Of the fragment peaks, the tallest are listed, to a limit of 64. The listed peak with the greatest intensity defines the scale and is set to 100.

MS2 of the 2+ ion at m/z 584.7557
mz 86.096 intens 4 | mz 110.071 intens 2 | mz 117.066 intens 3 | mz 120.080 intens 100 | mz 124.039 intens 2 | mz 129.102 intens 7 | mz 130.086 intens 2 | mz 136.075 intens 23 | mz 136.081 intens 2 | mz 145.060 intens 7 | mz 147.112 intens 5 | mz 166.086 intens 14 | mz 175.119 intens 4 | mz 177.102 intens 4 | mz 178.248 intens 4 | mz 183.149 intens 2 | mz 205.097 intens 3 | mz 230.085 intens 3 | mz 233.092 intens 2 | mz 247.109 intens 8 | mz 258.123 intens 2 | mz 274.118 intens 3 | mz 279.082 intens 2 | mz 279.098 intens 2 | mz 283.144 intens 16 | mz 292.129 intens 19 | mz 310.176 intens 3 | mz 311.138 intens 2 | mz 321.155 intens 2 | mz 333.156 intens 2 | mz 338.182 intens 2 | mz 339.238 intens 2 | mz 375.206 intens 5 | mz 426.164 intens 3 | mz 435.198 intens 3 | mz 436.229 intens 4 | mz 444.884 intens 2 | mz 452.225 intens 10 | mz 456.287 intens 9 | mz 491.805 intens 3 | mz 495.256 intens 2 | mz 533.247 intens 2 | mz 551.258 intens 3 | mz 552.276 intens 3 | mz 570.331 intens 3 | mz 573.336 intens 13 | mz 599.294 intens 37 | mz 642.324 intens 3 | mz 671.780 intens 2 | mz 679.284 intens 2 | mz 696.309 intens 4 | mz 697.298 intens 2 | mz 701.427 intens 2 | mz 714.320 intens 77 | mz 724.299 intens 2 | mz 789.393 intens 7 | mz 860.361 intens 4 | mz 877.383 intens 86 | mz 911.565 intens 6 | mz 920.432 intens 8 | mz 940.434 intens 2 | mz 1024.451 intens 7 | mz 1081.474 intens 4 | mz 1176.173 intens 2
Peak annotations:
a2 117.066
imm(F) 120.080
imm(Y) 136.075
b2 145.060
internal GF-CO 177.102
internal GF 205.097
b3-H2O 274.118
internal YD 279.098
internal FY-CO 283.144
b3 292.129
internal FY 311.138
y2-NH3 321.155
y2 338.182
internal FYD 426.164
y3-NH3 435.198
y3 452.225
internal DFNR 533.247
y4 599.294
y5-H2O 696.309
y5-NH3 697.298
y5 714.320
y6-NH3 860.361
y6 877.383
y7 1024.451
y8 1081.474
Proposed sequence: SGFYDFNRY
Conf.: very high, 99%
Modifications: none | Monoisotopic mass: 1167.4985 Da | Share of listed intensity explained: 73% | Peptide ends: one end was not made by the enzyme | Residues whose order the peaks leave open: R8-Y9

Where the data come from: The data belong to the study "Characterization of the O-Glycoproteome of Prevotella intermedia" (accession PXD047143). Organism(s): Prevotella intermedia ATCC 25611 = DSM 20706. Digestion protease: trypsin. Note that the instrument was Orbitrap Fusion Lumos.